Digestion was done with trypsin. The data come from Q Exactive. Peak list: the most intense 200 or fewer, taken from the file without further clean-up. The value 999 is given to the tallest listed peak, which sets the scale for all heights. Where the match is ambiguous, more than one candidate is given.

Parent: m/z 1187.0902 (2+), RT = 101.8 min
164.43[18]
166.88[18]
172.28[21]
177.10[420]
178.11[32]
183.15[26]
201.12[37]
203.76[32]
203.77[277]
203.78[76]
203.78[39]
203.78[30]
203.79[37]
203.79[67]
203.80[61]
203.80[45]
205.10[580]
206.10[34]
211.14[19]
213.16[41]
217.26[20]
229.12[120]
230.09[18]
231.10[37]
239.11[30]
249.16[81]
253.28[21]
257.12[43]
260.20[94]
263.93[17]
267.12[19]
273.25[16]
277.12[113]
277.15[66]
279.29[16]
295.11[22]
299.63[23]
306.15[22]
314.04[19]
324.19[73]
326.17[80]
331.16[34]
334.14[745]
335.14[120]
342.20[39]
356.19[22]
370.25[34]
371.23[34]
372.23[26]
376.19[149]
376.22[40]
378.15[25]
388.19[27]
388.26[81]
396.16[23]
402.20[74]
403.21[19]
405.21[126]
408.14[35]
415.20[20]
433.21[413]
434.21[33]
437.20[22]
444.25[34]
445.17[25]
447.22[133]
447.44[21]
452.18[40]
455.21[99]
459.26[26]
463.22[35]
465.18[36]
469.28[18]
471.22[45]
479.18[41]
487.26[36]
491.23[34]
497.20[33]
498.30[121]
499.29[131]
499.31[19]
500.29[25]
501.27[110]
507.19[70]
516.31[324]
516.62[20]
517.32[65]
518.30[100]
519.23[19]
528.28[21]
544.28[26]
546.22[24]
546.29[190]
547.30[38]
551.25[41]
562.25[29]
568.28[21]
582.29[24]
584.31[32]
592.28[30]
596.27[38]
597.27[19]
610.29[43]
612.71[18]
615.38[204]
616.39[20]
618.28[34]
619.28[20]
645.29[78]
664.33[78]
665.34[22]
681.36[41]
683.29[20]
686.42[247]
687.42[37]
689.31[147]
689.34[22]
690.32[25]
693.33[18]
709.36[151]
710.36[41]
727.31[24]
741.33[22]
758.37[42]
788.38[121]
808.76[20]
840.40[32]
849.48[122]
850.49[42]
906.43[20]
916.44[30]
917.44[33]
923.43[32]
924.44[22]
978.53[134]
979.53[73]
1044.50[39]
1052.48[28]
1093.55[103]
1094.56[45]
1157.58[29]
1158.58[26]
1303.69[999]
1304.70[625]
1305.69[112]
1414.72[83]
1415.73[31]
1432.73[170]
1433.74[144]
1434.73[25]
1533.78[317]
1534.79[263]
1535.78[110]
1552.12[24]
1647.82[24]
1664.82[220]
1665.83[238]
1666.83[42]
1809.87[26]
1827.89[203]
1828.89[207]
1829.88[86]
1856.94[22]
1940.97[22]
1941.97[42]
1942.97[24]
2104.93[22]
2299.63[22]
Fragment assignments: y(2) +LK = 260.20, y(3) +Q = 388.26, y(4) +Q = 516.31, y(5) +V = 615.38, y(6) +A = 686.42, y(7) +Y = 849.48, y(8) +E = 978.53, y(9) +D = 1093.55, y(11) +PI = 1303.69, y(12) +E = 1432.73, y(13) +T = 1533.78, y(14) +M = 1664.82, y(15) +Y = 1827.89, y(16) +L = 1940.97, b(2) +GF = 205.10, b(3) +E = 334.14, b(4) +V = 433.21, b(5) +L = 546.29, b(6) +Y = 709.36, b(7) +M = 840.40, y(3)-H2O = 370.25, y(3)-NH3 = 371.23, y(4)-H2O = 498.30, y(4)-NH3 = 499.29, y(12)-H2O = 1414.72, y(15)-H2O = 1809.87, b(4)-H2O = 415.20, b(5)-H2O = 528.28, b(8)-H2O = 923.43, b(9)-H2O = 1052.48, a(2) = 177.10, a(3) = 306.15, a(4) = 405.21, a(5) = 518.30, a(6) = 681.36, internal PI-CO = 183.15, internal EV-CO = 201.12, internal PI = 211.14, internal VL = 213.16, internal EV = 229.12, internal TE = 231.10, internal LY-CO = 249.16, internal QQ = 257.12, internal YM-CO = 267.12, internal FE = 277.12, internal LY = 277.15, internal YM = 295.11, internal EVL-H2O = 324.19, internal PID = 326.17, internal EVL = 342.20, internal VQQ = 356.19, internal FEV = 376.19, internal VLY = 376.22, internal YMT-H2O = 378.15, internal YMT = 396.16, internal DEY = 408.14, internal EPID = 455.21, internal EYAV = 463.22, internal VQQL = 469.28, internal DEYA = 479.18, internal PIDEY = 618.28, internal PIDEYA = 689.31, a(2) isotope = 178.11, b(2) isotope = 206.10, b(3) isotope = 335.14, b(4) isotope = 434.21, y(4)-H2O isotope = 499.31, y(4)-NH3 isotope = 500.29, y(4) isotope = 517.32, b(5) isotope = 547.30, y(5) isotope = 616.39, internal PIDEY isotope = 619.28, y(6) isotope = 687.42, internal PIDEYA isotope = 690.32, b(6) isotope = 710.36, y(7) isotope = 850.49, b(8)-H2O isotope = 924.44, y(8) isotope = 979.53, y(9) isotope = 1094.56, y(11) isotope = 1304.70, y(11) 2nd isotope = 1305.69, y(12)-H2O isotope = 1415.73, y(12) isotope = 1433.74, y(12) 2nd isotope = 1434.73, y(13) isotope = 1534.79, y(13) 2nd isotope = 1535.78, y(14) isotope = 1665.83, y(14) 2nd isotope = 1666.83, y(15) isotope = 1828.89, y(15) 2nd isotope = 1829.88, y(16) isotope = 1941.97, y(16) 2nd isotope = 1942.97
Best candidate: GFEVLYMTEPIDEYAVQQLK
Chance of being right: 0.99
Modifications: none | Chemical formula: C109H165N23O34S | Calculated mass: 2372.1610 Da | Error: +2.0 ppm | Backbone bonds with an ion: 16 of 19 | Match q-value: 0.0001 | Residues the ladder does not order: G1-F2, P10-I11, L19-K20